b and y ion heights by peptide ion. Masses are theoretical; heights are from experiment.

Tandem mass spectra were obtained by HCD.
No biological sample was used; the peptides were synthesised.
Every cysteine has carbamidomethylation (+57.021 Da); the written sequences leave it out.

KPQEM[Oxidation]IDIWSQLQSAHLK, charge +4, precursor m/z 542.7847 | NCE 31
147.113 43 y(1)
226.155 31 b(2)
260.197 19 y(2)
315.649 36 b(5)^2
354.214 9 b(3)
397.256 21 y(3)
398.737 6 y(7)^2
399.884 5 y(10)^3
429.705 25 b(7)^2
462.767 8 y(8)^2
468.293 14 y(4)
483.256 42 b(4)
506.283 51 y(9)^2
555.325 64 y(5)
579.287 19 b(9)^2
599.322 78 y(10)^2
630.292 100 b(5)
655.864 19 y(11)^2
683.383 68 y(6)
713.378 21 y(12)^2
743.376 27 b(6)
796.468 60 y(7)
858.403 81 b(7)
924.526 19 y(8)
971.487 40 b(8)
1011.558 68 y(9)
1197.637 8 y(10)

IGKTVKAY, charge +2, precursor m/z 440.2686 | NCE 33
171.113 20 b(2)
182.081 98 y(1)
253.118 35 y(2)
299.208 17 b(3)
314.213 5 b(6)^2
349.732 19 b(7)^2
355.216 23 y(6)^2
381.213 79 y(3)
383.727 66 y(7)^2
400.255 57 b(4)
480.282 32 y(4)
499.324 24 b(5)
581.329 73 y(5)
627.419 9 b(6)
698.456 17 b(7)
709.424 20 y(6)
766.446 100 y(7)

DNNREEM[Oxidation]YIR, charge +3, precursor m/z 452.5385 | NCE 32
175.119 41 y(1)
226.137 3 y(3)^2
230.077 17 b(2)
288.203 42 y(2)
299.655 3 y(4)^2
315.136 1 b(5)^2
379.657 2 b(6)^2
451.266 100 y(3)
500.221 5 b(4)
506.748 13 y(7)^2
563.769 48 y(8)^2
598.302 20 y(4)
620.791 9 y(9)^2
629.264 9 b(5)
727.344 4 y(5)
758.306 13 b(6)
856.387 3 y(6)
905.342 2 b(7)

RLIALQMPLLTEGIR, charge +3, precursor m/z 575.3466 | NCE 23
175.119 4 y(1)
284.202 6 b(5)^2
344.703 2 y(6)^2
345.224 8 y(3)
348.232 26 b(6)^2
383.277 2 b(3)
413.752 15 b(7)^2
449.771 100 y(8)^2
454.314 11 b(4)
462.278 13 b(8)^2
474.267 8 y(4)
515.292 19 y(9)^2
518.820 8 b(9)^2
567.398 21 b(5)
575.315 62 y(5)
625.886 4 b(11)^2
688.399 26 y(6)
695.456 83 b(6)
801.483 11 y(7)
826.497 58 b(7)
898.536 91 y(8)
1029.576 9 y(9)
1036.634 8 b(9)

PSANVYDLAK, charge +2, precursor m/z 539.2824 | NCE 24
147.113 18 y(1)
185.092 46 b(2)
218.150 12 y(2)
256.129 15 b(3)
331.234 26 y(3)
370.172 15 b(4)
446.261 11 y(4)
469.241 19 b(5)
609.324 52 y(5)
632.304 3 b(6)
708.393 23 y(6)
747.331 26 b(7)
822.436 35 y(7)
860.415 6 b(8)
893.473 85 y(8)
931.452 8 b(9)
980.505 100 y(9)

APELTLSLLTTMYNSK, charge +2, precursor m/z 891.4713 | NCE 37
147.113 12 y(1)
169.097 69 b(2)
234.145 29 y(2)
298.140 100 b(3)
348.188 53 y(3)
411.224 18 b(4)
511.251 52 y(4)
512.271 18 b(5)
642.292 40 y(5)
743.339 36 y(6)
825.472 3 b(8)
844.387 47 y(7)
957.471 36 y(8)
1070.555 16 y(9)
1157.587 39 y(10)
1270.671 19 y(11)
1371.719 24 y(12)
1484.803 11 y(13)

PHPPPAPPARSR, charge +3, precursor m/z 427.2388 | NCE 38
175.119 7 y(1)
235.119 100 b(2)
262.151 3 y(2)
293.675 4 y(5)^2
332.172 2 b(3)
342.201 56 y(6)^2
377.720 13 y(7)^2
426.246 68 y(8)^2
474.772 92 y(9)^2
523.299 20 y(10)^2
586.342 9 y(5)
683.395 26 y(6)
754.432 9 y(7)
851.485 35 y(8)
948.537 6 y(9)

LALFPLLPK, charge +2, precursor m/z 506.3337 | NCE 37
147.113 10 y(1)
185.128 74 b(2)
244.166 100 y(2)
284.197 13 y(5)^2
298.213 14 b(3)
357.250 22 y(3)
357.731 2 y(6)^2
470.334 3 y(4)
542.334 5 b(5)
567.386 62 y(5)
655.418 4 b(6)
714.455 19 y(6)
827.539 11 y(7)
898.576 10 y(8)

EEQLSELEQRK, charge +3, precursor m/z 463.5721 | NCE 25
216.140 1 y(3)^2
259.092 3 b(2)
280.661 1 y(4)^2
337.203 9 y(5)^2
387.151 1 b(3)
401.725 11 y(6)^2
431.272 4 y(3)
445.241 100 y(7)^2
501.783 70 y(8)^2
560.315 6 y(4)
565.812 40 y(9)^2
630.333 4 y(10)^2
673.399 5 y(5)
802.442 1 y(6)
889.474 3 y(7)

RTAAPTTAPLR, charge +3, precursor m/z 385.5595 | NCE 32
175.119 21 y(1)
193.132 13 y(3)^2
228.650 1 y(4)^2
258.156 1 b(2)
288.203 8 y(2)
329.193 17 b(3)
385.256 74 y(3)
400.230 100 b(4)
456.293 25 y(4)
557.341 30 y(5)
598.331 5 b(6)
658.388 9 y(6)
699.378 4 b(7)
755.441 1 y(7)

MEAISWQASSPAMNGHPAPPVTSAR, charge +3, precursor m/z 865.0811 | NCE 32
175.119 4 y(1)
261.090 48 b(2)
332.127 76 b(3)
333.188 3 y(3)
364.208 2 y(7)^2
434.236 5 y(4)
445.212 5 b(4)
516.783 2 y(10)^2
532.244 3 b(5)
602.315 2 y(12)^2
630.357 6 y(6)
667.835 3 y(13)^2
703.354 1 y(14)^2
718.323 1 b(6)
727.410 50 y(7)
751.880 32 y(15)^2
795.396 13 y(16)^2
798.447 6 y(8)
838.912 19 y(17)^2
874.431 28 y(18)^2
895.500 100 y(9)
938.460 10 y(19)^2
1031.500 9 y(20)^2
1032.558 8 y(10)
1075.016 14 y(21)^2
1089.580 8 y(11)
1131.558 1 y(22)^2
1203.623 7 y(12)
1334.663 3 y(13)
1405.700 2 y(14)
1502.753 10 y(15)
1589.785 2 y(16)
1676.817 2 y(17)
1747.854 2 y(18)

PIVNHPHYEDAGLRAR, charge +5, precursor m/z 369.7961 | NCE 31
175.119 13 y(1)
211.144 18 b(2)
246.156 9 y(2)
258.174 2 y(4)^2
281.161 1 b(5)^2
286.685 14 y(5)^2
310.213 6 b(3)
322.204 100 y(6)^2
379.717 30 y(7)^2
396.535 16 y(10)^3
398.217 6 b(7)^2
424.255 7 b(4)
428.886 9 y(11)^3
444.238 29 y(8)^2
525.770 40 y(9)^2
544.270 3 b(9)^2
561.314 7 b(5)
572.363 1 y(5)
594.299 22 y(10)^2
601.783 1 b(10)^2
642.826 43 y(11)^2
758.427 3 y(7)
887.469 2 y(8)
1050.533 3 y(9)

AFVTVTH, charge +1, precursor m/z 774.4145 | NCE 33
156.077 85 y(1)
219.113 43 b(2)
257.124 100 y(2)
318.181 45 b(3)
356.193 24 y(3)
419.229 44 b(4)
457.241 39 y(4)
619.345 15 b(6)

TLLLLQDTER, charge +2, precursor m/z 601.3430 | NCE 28
175.119 4 y(1)
215.139 91 b(2)
304.162 2 y(2)
328.223 65 b(3)
381.193 7 y(6)^2
405.209 8 y(3)
437.735 3 y(7)^2
441.307 20 b(4)
494.277 17 y(8)^2
520.236 19 y(4)
550.819 2 y(9)^2
554.391 5 b(5)
648.295 59 y(5)
761.379 100 y(6)
874.463 82 y(7)
987.547 77 y(8)